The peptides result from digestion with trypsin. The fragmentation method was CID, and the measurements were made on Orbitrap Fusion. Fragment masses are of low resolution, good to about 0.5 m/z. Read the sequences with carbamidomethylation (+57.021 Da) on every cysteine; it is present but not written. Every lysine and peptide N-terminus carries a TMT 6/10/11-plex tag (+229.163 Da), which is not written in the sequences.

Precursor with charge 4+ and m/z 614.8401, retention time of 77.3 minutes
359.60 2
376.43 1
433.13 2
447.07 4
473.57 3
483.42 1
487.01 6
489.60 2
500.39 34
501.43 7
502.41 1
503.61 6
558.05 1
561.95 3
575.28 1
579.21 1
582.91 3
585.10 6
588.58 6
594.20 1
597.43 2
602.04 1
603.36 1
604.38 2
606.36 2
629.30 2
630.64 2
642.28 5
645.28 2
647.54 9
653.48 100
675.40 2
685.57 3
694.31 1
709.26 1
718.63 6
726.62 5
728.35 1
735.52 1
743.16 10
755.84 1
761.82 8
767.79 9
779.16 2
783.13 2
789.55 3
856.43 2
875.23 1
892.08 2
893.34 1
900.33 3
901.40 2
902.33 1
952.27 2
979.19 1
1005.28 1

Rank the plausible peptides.
RPYVFIYNSDKDPVER
Conf.: almost certain
Could also be: none found

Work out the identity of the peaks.
487.01 = y6²⁺, 500.39 = y4, 501.43 = y4+i, 585.10 = b7²⁺, 629.30 = b3-NH3, 653.48 = b12³⁺, 726.62 = y10²⁺, 743.16 = b10²⁺, 761.82 = b15³⁺, 783.13 = y11²⁺

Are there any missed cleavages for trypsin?
1 in total, after K11.

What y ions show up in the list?
y4, y6, y10 and y11.

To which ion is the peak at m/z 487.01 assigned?
Ion: y6²⁺. m/z: 487.01. Corresponds to the last 6 residues (KDPVER), charge 2+.

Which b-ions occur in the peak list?
b7, b10, b12 and b15.